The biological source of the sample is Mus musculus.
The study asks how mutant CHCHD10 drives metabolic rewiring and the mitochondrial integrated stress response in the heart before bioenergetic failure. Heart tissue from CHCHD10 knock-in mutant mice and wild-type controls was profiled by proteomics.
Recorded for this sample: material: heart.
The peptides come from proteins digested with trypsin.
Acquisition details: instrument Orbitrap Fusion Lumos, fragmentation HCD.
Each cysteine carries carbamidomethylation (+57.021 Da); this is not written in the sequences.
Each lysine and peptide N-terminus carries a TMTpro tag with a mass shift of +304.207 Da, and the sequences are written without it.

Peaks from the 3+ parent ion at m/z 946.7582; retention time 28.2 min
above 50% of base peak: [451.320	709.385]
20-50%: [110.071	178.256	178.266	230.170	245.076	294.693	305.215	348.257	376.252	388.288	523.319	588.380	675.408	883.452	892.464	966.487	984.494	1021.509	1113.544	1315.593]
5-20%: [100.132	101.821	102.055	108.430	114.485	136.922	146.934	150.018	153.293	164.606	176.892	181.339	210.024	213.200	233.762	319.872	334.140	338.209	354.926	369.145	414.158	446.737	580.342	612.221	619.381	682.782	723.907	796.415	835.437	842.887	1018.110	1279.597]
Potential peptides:
  AFGESSTESDEDEEEGCSHK (0.99)
Elemental formula: C103[13C]14H178N26[15N]4O49S | Matched intensity: 65% | Bond coverage: 16 of 19 | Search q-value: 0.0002 | Protein match: E3 ubiquitin-protein ligase PPP1R11 (Ppp1r11, Q8K1L5) | Location: 74-93 | Organism: Mus musculus | Residues the ladder does not order: S9-D10, E11-D12
Matched peaks:
| m/z | ion |
|---|---|
| 102.055 | imm E |
| 110.071 | imm H |
| 245.076 | int DE |
| 294.693 | y2^2+ |
| 305.215 | cleaved tag |
| 334.140 | int FGE |
| 338.209 | y3^2+ |
| 348.257 | a1 |
| 376.252 | b1 |
| 446.737 | y5^2+ |
| 451.320 | y1 |
| 523.319 | b2 |
| 580.342 | b3 |
| 588.380 | y2 |
| 675.408 | y3 |
| 709.385 | b4 |
| 796.415 | b5 |
| 835.437 | y4 |
| 883.452 | b6 |
| 892.464 | y5 |
| 966.487 | b7-18 |
| 984.494 | b7 |
| 1021.509 | y6 |
| 1113.544 | b8 |
| 1279.597 | y8 |
| 1315.593 | b10 |